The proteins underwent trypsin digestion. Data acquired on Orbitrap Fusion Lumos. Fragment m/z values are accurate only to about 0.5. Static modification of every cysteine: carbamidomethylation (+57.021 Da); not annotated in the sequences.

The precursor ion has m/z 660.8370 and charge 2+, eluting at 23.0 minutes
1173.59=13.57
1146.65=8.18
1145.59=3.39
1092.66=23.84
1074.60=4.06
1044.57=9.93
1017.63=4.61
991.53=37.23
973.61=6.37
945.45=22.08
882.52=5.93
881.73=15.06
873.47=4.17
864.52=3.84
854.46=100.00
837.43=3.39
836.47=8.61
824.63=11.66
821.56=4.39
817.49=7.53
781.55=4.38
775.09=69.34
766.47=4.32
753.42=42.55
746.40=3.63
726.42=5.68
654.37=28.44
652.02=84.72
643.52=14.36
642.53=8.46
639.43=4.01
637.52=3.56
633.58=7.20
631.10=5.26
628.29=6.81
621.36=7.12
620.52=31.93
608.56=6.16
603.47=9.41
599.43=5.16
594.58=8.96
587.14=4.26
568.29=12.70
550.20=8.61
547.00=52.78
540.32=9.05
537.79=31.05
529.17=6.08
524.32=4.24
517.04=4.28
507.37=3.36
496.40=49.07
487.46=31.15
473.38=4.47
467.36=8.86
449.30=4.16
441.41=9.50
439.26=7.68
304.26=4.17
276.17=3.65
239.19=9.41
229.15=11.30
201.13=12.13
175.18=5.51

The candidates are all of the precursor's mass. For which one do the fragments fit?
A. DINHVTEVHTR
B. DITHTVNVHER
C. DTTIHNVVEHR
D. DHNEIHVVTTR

DITHTVNVHER, listed as B.

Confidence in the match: near certain
Peaks accounted for: 175.18 -> y1 | 201.13 -> a2 | 229.15 -> b2 | 304.26 -> y2 | 439.26 -> a4 | 449.30 -> b4-18 | 467.36 -> b4 | 487.46 -> y8-18^2 | 496.40 -> y8^2 | 537.79 -> y9-18^2 | 540.32 -> y4 | 547.00 -> y9^2 | 550.20 -> b5-18 | 568.29 -> b5 | 594.58 -> y10-18^2 | 603.47 -> y10^2 | 639.43 -> a6 | 652.02 -> prec-18^2 | 654.37 -> y5 | 753.42 -> y6 | 781.55 -> b7 | 836.47 -> y7-18 | 854.46 -> y7 | 973.61 -> y8-18 | 991.53 -> y8 | 1017.63 -> b9 | 1074.60 -> y9-18 | 1092.66 -> y9 | 1146.65 -> b10